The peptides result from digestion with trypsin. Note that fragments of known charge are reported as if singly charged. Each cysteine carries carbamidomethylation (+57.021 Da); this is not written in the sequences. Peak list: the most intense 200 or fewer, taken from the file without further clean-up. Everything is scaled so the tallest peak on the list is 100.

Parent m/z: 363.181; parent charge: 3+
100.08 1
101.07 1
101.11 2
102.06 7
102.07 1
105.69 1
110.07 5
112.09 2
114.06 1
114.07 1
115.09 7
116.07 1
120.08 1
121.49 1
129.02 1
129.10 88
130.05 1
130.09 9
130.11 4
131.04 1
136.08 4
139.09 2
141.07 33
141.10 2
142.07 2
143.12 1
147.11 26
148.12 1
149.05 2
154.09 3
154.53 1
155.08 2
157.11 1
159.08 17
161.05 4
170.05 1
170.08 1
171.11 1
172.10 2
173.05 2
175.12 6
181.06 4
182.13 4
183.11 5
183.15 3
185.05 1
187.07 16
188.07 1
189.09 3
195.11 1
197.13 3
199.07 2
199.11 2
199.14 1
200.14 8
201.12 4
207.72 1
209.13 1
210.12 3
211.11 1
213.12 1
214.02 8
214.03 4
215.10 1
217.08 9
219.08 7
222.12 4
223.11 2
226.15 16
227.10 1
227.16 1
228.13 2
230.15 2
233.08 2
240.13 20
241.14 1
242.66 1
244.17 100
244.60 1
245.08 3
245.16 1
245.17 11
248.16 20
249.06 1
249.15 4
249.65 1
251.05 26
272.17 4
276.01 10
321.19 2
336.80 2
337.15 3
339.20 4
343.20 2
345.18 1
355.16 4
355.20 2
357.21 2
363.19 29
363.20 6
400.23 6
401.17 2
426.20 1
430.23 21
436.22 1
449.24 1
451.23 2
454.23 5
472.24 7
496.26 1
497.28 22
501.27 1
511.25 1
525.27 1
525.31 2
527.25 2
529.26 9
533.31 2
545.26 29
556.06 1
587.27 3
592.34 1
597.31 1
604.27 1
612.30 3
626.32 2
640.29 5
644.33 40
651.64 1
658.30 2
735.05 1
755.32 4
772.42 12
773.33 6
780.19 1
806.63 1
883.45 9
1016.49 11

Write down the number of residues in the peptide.
Peptide length = 10 residues.

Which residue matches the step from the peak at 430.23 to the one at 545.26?
With a residue mass of 115.03, aspartate (D) matches the gap of 115.03.

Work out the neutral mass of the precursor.
A neutral mass of 1086.521 Da follows from (m/z − 1.00728) × 3.

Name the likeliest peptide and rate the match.
1. ADEKVDGEPK 0.99

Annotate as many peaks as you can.
147.11 → y1
244.17 → y2
430.23 → y4
545.26 → y5
644.33 → y6
772.42 → y7
451.23 → y8++
1016.49 → y9
187.07 → b2
658.30 → b6
129.10 → y1-H2O
130.09 → y1-NH3
226.15 → y2-H2O
355.20 → y3-H2O
527.25 → y5-H2O
626.32 → y6-H2O
883.45 → y8-H2O
426.20 → b4-H2O
525.27 → b5-H2O
640.29 → b6-H2O
159.08 → a2
339.20 → int EKV-H2O
343.20 → int KVD
357.21 → int EKV
401.17 → int VDGE
472.24 → int DEKV
101.11 → immonium K
102.06 → immonium E
130.11 → y1-H2O isotope
148.12 → y1 isotope
188.07 → b2 isotope
227.16 → y2-H2O isotope

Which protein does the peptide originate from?
Co-chaperone protein p23 (LOC104220652, A0A1U7VU22, Nicotiana sylvestris), residues 203 to 212; number of other genes with the same peptide: 1.

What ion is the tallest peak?
The peak at m/z 244.17 is assigned to y2, which represents the last 2 residues (PK), charge 1+.